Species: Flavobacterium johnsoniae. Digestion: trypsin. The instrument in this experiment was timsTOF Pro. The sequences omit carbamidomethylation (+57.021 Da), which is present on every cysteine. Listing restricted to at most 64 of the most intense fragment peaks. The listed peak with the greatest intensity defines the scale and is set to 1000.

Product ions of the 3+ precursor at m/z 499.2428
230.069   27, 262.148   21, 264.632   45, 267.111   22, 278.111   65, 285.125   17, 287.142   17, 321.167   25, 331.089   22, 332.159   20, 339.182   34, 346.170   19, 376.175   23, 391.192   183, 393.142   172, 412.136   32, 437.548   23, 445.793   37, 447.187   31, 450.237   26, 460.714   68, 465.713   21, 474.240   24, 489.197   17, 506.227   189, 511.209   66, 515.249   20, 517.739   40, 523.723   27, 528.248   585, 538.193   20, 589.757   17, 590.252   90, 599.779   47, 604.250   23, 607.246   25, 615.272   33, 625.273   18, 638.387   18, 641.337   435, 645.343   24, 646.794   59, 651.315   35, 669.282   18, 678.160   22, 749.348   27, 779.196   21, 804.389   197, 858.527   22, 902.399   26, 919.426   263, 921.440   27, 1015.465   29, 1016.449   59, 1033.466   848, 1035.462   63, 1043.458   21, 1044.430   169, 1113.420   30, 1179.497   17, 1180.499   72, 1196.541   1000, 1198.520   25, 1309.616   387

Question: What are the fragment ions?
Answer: 262.148 -> y2; 264.632 -> y4^2; 278.111 -> internal-YN; 321.167 -> y5^2; 391.192 -> y3; 393.142 -> internal-YND; 528.248 -> y4; 589.757 -> y9-18^2; 590.252 -> y9-17^2; 641.337 -> y5; 646.794 -> y10-17^2; 804.389 -> y6; 902.399 -> y7-17; 919.426 -> y7; 1015.465 -> y8-18; 1016.449 -> y8-17; 1033.466 -> y8; 1179.497 -> y9-17; 1196.541 -> y9; 1309.616 -> y10

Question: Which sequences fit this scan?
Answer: SVIYNDYIHESR, probability 99%